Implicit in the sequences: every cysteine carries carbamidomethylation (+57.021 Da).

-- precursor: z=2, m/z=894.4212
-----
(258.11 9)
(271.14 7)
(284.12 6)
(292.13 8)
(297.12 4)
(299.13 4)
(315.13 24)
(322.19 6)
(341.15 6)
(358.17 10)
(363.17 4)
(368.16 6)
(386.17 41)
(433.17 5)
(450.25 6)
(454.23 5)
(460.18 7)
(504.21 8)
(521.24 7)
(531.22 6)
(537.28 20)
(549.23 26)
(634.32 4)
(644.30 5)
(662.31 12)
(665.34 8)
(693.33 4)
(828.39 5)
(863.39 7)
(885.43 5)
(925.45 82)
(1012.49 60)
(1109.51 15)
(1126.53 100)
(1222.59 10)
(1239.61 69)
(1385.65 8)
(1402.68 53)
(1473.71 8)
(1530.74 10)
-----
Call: DAAGAYLNSPYQSQFR, 0.99
PTMs: none
Monoisotopic mass: 1786.8275 Da
Protein's organism: Myxococcus xanthus
Precursor neutral mass: 1786.828 Da
Residues the ladder does not order: D1-A3, F15-R16
Peak labels: 1126.53 [y9]; 925.45 [y7]; 1239.61 [y10]; 1012.49 [y8]; 1402.68 [y11]; 386.17 [b5]; 549.23 [b6]; 315.13 [b4]; 537.28 [y4]; 1109.51 [y9-17]; 662.31 [b7]; 1222.59 [y10-17]; 358.17 [a5]; 1530.74 [y13]; 258.11 [b3]; 1473.71 [y12]; 665.34 [y5]; 1385.65 [y11-17]; 292.13 [int(YQ)]; 863.39 [b9]; 521.24 [a6]; 271.14 [int(AAGA)]; 322.19 [y2]; 368.16 [b5-18]; 531.22 [b6-18]; 450.25 [y3]; 828.39 [y6]; 644.30 [b7-18]; 297.12 [b4-18]; 363.17 [int(SQF)]; 693.33 [y11-17^2]; 299.13 [int(NSP)]; 634.32 [a7]

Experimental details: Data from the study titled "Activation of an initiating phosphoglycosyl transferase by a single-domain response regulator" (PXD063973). Species of origin: Myxococcus xanthus DK 1622. The sample: strain: DK1622 background; material: cells. Enzymatic digestion was performed using trypsin. Fragment spectra were generated by HCD and measured on Orbitrap Exploris 480.